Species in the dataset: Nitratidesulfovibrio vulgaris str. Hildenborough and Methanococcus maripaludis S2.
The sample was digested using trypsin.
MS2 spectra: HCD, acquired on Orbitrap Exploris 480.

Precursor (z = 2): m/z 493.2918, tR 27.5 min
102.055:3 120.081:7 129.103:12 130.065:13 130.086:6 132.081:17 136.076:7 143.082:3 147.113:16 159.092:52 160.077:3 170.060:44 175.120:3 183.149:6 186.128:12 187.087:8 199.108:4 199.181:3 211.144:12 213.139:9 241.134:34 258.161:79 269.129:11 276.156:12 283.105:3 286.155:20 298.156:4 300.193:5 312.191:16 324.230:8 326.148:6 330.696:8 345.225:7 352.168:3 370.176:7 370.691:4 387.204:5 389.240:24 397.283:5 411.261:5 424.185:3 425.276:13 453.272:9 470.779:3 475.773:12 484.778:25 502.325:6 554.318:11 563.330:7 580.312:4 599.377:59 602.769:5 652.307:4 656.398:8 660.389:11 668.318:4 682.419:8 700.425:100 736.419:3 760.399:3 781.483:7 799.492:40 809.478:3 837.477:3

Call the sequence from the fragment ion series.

A precursor at m/z 493.2918 with charge 2+ means a neutral mass of 984.569 Da.

y series, C-terminal residue first, counted from water plus a proton (19.018):
y1 147.113: +128.095 = K
y2 276.156: +129.043 = E
y3 389.240: +113.084 = L/I
y4 502.325: +113.085 = L/I
y5 599.377: +97.052 = P
y6 700.425: +101.048 = T
y7 799.492: +99.067 = V
From the final y ion to the whole peptide (MH+): 186.08 = W

From a start of one proton (1.007), the b ions read from the N-terminal end:
b2 286.155: +285.148 = a gap consistent with E + R, or V + W
b3 387.204: +101.049 = T

WVTPIIEK matches; calculated mass 984.564 Da. The ladders do not distinguish L from I.

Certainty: 99%
Fragment matches: 102.055 = imm(E), 129.103 = y1-18, 130.086 = y1-17, 147.113 = y1, 159.092 = imm(W), 183.149 = internal PI-28, 199.108 = internal TP, 211.144 = internal PI, 258.161 = a2, 276.156 = y2, 286.155 = b2, 300.193 = y5^2, 312.191 = internal TPI, 324.230 = internal PII, 387.204 = b3, 389.240 = y3, 411.261 = internal VTPI, 425.276 = internal TPII, 453.272 = internal PIIE, 484.778 = precursor-17^2, 502.325 = y4, 599.377 = y5, 682.419 = y6-18, 700.425 = y6, 781.483 = y7-18, 799.492 = y7